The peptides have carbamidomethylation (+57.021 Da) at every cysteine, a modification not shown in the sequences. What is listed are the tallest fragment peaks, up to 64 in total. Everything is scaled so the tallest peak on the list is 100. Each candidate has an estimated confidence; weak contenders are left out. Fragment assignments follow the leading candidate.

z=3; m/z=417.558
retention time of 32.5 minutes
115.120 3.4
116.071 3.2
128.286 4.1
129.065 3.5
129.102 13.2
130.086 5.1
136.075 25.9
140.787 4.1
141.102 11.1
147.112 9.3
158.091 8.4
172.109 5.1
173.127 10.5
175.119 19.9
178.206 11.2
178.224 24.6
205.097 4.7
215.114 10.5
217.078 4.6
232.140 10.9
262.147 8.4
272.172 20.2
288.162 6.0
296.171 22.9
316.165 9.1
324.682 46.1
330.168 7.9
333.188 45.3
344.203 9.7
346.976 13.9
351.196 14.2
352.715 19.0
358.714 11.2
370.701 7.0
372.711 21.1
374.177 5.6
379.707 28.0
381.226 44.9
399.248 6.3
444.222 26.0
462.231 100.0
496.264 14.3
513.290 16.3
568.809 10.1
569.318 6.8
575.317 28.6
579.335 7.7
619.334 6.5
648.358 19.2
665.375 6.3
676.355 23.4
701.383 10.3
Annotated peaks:
Y immonium: 136.075
y1-NH3: 158.091
y1: 175.119
y2-NH3: 215.114
y2: 232.140
y5²⁺: 288.162
y3-NH3: 316.165
b4-NH3²⁺: 330.168
y3: 333.188
b2: 399.248
y4-H2O: 444.222
y4: 462.231
b3-NH3: 496.264
b3: 513.290
y5: 575.317
a4: 648.358
b4: 676.355
Best candidate: RK[GG]NYLETGR
Estimated confidence: 99%
Modified residues: a diglycine remnant of ubiquitin on K2
Formula: C52H87N19O17
Share of listed intensity explained: 46%
Bonds covered: 7 of 8
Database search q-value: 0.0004
From protein: Adenosine 3'-phospho 5'-phosphosulfate transporter 1 (SLC35B2, Q8TB61)
Position in protein: 62-70
Organism: Homo sapiens
Precursor neutral mass: 1249.652 Da

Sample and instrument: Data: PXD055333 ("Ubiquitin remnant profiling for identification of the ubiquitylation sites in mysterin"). The sample was sourced from Homo sapiens. Sample details: strain: HEK293T; material: cells; extract: K-ε-GG ubiquitin remnant peptide enrichment. Protease for the digest: trypsin. Which instrument and fragmentation? Orbitrap Fusion Lumos and HCD.